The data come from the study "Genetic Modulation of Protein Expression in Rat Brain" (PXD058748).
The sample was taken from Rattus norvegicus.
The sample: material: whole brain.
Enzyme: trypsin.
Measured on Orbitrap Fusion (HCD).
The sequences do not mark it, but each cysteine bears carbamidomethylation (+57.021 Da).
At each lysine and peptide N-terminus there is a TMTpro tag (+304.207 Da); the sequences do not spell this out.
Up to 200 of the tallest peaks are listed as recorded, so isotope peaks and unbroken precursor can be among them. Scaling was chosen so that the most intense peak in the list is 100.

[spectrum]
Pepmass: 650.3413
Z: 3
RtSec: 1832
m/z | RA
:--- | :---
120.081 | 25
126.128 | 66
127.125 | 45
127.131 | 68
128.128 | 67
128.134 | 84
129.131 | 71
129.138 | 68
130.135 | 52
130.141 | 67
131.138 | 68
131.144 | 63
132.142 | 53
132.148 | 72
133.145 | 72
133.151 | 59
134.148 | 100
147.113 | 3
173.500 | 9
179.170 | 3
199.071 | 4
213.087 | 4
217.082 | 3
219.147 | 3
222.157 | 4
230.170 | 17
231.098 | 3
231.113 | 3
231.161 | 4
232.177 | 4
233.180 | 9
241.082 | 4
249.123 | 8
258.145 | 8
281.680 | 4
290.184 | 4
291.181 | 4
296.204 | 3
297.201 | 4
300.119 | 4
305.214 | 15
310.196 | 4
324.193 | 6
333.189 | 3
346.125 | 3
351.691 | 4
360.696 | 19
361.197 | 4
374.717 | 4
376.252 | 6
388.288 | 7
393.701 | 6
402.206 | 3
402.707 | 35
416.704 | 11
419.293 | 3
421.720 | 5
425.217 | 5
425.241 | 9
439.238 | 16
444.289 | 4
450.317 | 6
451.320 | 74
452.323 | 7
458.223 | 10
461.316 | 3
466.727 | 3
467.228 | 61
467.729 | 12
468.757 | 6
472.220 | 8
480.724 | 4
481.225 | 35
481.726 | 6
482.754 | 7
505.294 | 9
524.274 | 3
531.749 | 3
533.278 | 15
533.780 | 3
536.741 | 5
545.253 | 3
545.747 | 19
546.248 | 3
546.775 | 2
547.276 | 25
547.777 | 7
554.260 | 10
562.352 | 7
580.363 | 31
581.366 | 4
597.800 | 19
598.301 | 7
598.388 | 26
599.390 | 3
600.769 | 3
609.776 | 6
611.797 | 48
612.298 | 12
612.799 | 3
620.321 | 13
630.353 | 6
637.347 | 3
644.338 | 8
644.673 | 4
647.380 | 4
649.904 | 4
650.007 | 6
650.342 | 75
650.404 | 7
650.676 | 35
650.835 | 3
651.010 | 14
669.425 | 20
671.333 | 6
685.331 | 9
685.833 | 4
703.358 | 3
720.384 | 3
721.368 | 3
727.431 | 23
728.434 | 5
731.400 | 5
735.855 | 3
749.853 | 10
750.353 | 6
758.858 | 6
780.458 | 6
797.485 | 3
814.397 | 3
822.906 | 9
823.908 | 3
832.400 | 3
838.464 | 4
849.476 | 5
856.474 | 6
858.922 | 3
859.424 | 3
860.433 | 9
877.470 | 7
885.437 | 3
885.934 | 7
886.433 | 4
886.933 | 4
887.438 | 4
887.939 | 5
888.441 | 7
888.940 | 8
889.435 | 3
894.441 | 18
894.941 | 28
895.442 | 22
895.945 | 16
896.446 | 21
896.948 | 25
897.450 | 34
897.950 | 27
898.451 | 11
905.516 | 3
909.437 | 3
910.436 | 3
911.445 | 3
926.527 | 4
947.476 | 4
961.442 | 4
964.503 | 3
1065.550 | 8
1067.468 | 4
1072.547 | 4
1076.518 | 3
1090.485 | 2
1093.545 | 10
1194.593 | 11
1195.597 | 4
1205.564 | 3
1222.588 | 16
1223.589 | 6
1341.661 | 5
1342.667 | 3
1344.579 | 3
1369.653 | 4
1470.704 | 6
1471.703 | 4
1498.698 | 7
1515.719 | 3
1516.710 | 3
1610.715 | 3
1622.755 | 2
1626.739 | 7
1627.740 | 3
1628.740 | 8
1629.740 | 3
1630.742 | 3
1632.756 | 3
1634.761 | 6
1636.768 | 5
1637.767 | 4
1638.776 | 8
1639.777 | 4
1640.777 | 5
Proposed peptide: RGETESEEFEK
Estimated probability: 0.99
Formula: C71[13C]14H135N17[15N]4O30
Calculated mass: 1948.0035 Da
Error: -0.7 ppm
Bonds covered: 9 of 10
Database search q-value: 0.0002
Residues whose order the peaks leave open: G2-E3
Fragment ions:
- 120.081: imm(F)
- 126.128: tag reporter
- 127.125: tag reporter
- 127.131: tag reporter
- 128.128: tag reporter
- 128.134: tag reporter
- 129.131: tag reporter
- 129.138: tag reporter
- 130.135: tag reporter
- 130.141: tag reporter
- 131.138: tag reporter
- 131.144: tag reporter
- 132.142: tag reporter
- 132.148: tag reporter
- 133.145: tag reporter
- 133.151: tag reporter
- 134.148: tag reporter
- 231.161: b1++
- 281.680: y2-H2O++
- 305.214: whole tag
- 324.193: b3++
- 346.125: int(ESE)
- 374.717: b4++
- 439.238: b5++
- 451.320: y1
- 452.323: y1 M+1
- 461.316: b1
- 482.754: b6++
- 547.276: b7++
- 547.777: b7++ M+1
- 562.352: y2-H2O
- 580.363: y2
- 581.366: y2 M+1
- 611.797: b8++
- 612.298: b8++ M+1
- 612.799: b8++ M+2
- 630.353: b3-NH3
- 644.338: parent-H2O+++
- 644.673: parent-H2O+++ M+1
- 647.380: b3
- 650.342: parent+++
- 650.676: parent+++ M+1
- 651.010: parent+++ M+2
- 685.331: b9++
- 685.833: b9++ M+1
- 727.431: y3
- 728.434: y3 M+1
- 731.400: b4-NH3
- 735.855: y10-H2O++
- 749.853: b10++
- 750.353: b10++ M+1
- 838.464: y4-H2O
- 849.476: a5
- 856.474: y4
- 877.470: b5
- 947.476: b6-NH3
- 964.503: b6
- 1065.550: a7
- 1072.547: y6
- 1076.518: b7-NH3
- 1093.545: b7
- 1194.593: a8
- 1195.597: a8 M+1
- 1205.564: b8-NH3
- 1222.588: b8
- 1223.589: b8 M+1
- 1341.661: a9
- 1342.667: a9 M+1
- 1369.653: b9
- 1470.704: y10-H2O
- 1471.703: y10-H2O M+1
- 1498.698: b10